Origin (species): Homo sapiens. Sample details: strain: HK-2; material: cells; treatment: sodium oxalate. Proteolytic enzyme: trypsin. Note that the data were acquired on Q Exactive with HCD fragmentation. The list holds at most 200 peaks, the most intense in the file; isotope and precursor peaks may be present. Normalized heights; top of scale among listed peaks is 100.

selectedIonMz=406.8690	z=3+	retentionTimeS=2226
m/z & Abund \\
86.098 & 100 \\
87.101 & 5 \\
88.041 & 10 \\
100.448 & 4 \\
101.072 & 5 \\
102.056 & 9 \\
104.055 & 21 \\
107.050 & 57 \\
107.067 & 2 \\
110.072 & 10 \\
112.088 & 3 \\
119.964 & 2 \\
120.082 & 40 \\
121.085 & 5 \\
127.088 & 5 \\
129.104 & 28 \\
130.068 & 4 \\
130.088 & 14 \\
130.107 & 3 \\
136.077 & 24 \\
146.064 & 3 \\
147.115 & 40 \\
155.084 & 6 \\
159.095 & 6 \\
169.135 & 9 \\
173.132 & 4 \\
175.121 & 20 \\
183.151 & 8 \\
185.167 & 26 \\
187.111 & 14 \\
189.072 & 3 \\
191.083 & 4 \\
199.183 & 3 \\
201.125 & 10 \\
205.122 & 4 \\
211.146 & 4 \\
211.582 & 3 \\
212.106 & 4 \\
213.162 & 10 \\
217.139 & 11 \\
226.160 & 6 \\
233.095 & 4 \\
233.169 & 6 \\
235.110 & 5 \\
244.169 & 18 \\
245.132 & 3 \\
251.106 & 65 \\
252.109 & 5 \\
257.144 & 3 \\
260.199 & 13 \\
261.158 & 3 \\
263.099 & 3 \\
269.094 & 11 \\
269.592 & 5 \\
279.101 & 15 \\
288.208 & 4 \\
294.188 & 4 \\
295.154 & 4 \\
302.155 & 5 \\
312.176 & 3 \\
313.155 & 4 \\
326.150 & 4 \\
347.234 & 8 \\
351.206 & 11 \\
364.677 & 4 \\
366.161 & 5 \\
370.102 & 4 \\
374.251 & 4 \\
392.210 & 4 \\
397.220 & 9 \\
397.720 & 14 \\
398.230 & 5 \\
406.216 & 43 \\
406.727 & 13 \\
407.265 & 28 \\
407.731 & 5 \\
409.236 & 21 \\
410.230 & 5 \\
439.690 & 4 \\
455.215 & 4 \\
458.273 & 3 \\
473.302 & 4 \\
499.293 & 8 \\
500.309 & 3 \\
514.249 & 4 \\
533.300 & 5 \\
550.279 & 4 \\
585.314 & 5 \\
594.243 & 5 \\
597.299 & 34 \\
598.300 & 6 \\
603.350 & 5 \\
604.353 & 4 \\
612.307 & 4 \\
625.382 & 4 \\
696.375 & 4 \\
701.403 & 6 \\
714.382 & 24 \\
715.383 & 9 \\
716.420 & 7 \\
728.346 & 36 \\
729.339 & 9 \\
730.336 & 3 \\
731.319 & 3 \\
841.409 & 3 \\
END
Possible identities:
1) DYVIMGMPHR - 0.99
Mods: none; Explained intensity: 35%; Cleavages seen: 5 of 9; Protein: 2-oxoglutarate dehydrogenase complex component E1 (OGDH, Q02218)
Fragment ions: L/I immonium = 86.10; L/I immonium iso1 = 87.10; a1+ = 88.04; M immonium = 104.06; H immonium = 110.07; R-NH3 immonium = 112.09; Y immonium = 136.08; y1+ = 175.12; y3++ = 205.12; a2+ = 251.11; a2+ iso1 = 252.11; b2+ = 279.10; y2-NH3+ = 295.15; internal-IMG = 302.16; y6++ = 364.68; y3-NH3+ = 392.21; y3+ = 409.24; y5+ = 597.30; y5+ iso1 = 598.30; y6+ = 728.35